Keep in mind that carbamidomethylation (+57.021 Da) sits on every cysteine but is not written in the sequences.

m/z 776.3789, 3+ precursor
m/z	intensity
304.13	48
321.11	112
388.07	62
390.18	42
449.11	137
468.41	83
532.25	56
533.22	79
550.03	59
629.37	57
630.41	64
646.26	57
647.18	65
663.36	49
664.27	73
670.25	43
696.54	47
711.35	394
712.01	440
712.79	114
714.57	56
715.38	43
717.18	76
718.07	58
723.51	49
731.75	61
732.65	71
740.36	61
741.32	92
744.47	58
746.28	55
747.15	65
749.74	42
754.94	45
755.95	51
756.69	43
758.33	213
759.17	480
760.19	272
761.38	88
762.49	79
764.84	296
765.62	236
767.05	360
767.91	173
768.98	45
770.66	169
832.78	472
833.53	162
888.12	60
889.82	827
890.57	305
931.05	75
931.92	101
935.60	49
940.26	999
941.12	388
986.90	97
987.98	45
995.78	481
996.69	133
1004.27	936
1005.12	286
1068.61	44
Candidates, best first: {"CCQTNIEPIFEGYISALRR": "99%"}
PTMs: only the fixed ones | Elemental formula: C100H159N29O31S2 | Monoisotopic mass: 2326.1198 Da | Precursor mass error: -2.1 ppm | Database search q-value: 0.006 | From protein: Keratin, type II cuticular Hb2 (KRT82, Q9NSB4) | Location: 160-178 | Observed mass: 2326.115 Da
Annotated peaks: y16^2 940.26 | y17^2 1004.27 | y15^2 889.82 | y14^2 832.78 | y12^2 711.35 | precursor-H2O^3 770.66 | b3 449.11 | b2 321.11 | y8^2 468.41 | b5 664.27 | b5-NH3 647.18 | b5-H2O 646.26 | b4-H2O 532.25 | y8 935.60

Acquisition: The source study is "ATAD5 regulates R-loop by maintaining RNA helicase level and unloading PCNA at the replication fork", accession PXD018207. The sample under study is from Homo sapiens. The sample: strain: HEK293T; material: nuclear extract; extract: Strep-Tactin pull-down. Enzymatic digestion was performed using trypsin. Instrument used: Orbitrap Fusion Lumos. Fragmentation used: CID. MS2 resolution: low (0.5 m/z tolerance).